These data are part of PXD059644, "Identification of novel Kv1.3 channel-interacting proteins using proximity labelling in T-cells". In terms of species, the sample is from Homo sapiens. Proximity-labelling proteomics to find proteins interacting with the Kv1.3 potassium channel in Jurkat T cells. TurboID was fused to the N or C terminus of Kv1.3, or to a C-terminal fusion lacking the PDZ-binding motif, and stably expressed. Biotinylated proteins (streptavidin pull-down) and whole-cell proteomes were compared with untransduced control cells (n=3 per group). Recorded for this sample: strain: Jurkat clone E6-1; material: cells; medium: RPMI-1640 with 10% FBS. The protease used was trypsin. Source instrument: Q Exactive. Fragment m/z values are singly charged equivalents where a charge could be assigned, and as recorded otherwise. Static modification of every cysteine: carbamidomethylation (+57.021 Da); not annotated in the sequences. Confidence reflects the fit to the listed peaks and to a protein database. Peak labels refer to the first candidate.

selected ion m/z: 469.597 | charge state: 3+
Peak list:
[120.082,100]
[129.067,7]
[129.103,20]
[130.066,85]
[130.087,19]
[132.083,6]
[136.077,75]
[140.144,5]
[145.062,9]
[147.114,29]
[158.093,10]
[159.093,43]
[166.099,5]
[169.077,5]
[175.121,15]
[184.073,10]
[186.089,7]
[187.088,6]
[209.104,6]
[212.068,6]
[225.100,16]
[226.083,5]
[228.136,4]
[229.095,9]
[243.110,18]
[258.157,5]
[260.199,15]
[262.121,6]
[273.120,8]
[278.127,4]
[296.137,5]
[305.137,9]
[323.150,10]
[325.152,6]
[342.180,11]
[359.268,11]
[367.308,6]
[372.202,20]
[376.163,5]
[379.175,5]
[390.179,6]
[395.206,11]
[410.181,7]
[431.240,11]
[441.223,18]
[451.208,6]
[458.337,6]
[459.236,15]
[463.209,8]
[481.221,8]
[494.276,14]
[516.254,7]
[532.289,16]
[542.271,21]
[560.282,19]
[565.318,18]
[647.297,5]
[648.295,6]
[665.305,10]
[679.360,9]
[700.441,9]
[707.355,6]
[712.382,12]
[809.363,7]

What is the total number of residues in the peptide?
It contains 12 residues.

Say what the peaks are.
147.114 = y1, 260.199 = y2, 359.268 = y3, 458.337 = y4, 700.441 = y6, 258.157 = b2, 372.202 = b3, 459.236 = b4, 560.282 = b5, 707.355 = b6, 129.103 = y1-H2O, 130.087 = y1-NH3, 441.223 = b4-H2O, 542.271 = b5-H2O, 516.254 = b9-NH3(2+), 431.240 = a4, 532.289 = a5, 679.360 = a6, 342.180 = NQV internal, 390.179 = FNQ internal, 120.082 = F immonium

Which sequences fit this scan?
RTNSTFNQVVLK
How sure: 0.99

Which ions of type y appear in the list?
y1, y2, y3, y4 and y6.

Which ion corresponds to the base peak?
m/z 120.082 is assigned as F immonium, that is, the immonium ion of phenylalanine.

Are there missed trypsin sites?
The peptide has 1, after R1.

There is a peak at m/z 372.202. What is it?
m/z 372.202 is due to b3, that is, the first 3 residues (RTN), charge 1+.